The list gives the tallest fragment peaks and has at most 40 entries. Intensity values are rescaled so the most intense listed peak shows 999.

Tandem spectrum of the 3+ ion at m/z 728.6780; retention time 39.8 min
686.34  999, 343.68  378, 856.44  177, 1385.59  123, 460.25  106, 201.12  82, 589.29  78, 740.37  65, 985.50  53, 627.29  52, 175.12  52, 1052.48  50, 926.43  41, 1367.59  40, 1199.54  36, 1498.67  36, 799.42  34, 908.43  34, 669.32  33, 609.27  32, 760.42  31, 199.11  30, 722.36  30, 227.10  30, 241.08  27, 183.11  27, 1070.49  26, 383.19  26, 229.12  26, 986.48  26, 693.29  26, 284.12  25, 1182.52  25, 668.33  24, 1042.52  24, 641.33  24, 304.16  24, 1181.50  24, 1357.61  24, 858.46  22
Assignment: EVNFHIGEGSEEGLPEGVER
Estimated confidence: secure, 99%
Mods: none | Elemental formula: C93H142N26O35 | Monoisotopic mass: 2183.0131 Da | Precursor error: -0.4 ppm | Intensity explained: 92% | Bond coverage: 13 of 19 | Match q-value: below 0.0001 | Protein's organism: Caenorhabditis elegans | Precursor neutral mass: 2183.012 Da | Order taken from the database: E1-V2, N3-H5, G7-E8, G9-S10, G17-V18
Interpreted peaks: y1+ = 175.12, y2+ = 304.16, y4+ = 460.25, y5+ = 589.29, y6+ = 686.34, y6++ = 343.68, y7+ = 799.42, y8+ = 856.44, y9+ = 985.50, b2+ = 229.12, b5+ = 627.29, b6+ = 740.37, b8+ = 926.43, b10+ = 1070.49, b11+ = 1199.54, b13+ = 1385.59, b13++ = 693.29, b14+ = 1498.67, y6-H2O+ = 668.33, y6-NH3+ = 669.32, b5-H2O+ = 609.27, b6-H2O+ = 722.36, b8-H2O+ = 908.43, b10-H2O+ = 1052.48, b11-H2O+ = 1181.50, b13-H2O+ = 1367.59, a2+ = 201.12, internal-PE-CO = 199.11, internal-PE = 227.10, internal-PEG = 284.12, internal-PEGV = 383.19

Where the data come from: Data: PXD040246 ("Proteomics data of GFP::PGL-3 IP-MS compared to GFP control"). Source organism: Caenorhabditis elegans. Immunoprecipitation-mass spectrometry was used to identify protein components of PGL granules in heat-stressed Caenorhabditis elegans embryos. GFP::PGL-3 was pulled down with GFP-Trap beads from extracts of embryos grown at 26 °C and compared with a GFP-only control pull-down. Sample details: material: embryos; treatment: heat stress (26 °C); extract: GFP-Trap immunoprecipitation. Digestion protease: trypsin. Instrument used: Orbitrap Exploris 480. Fragmentation used: HCD.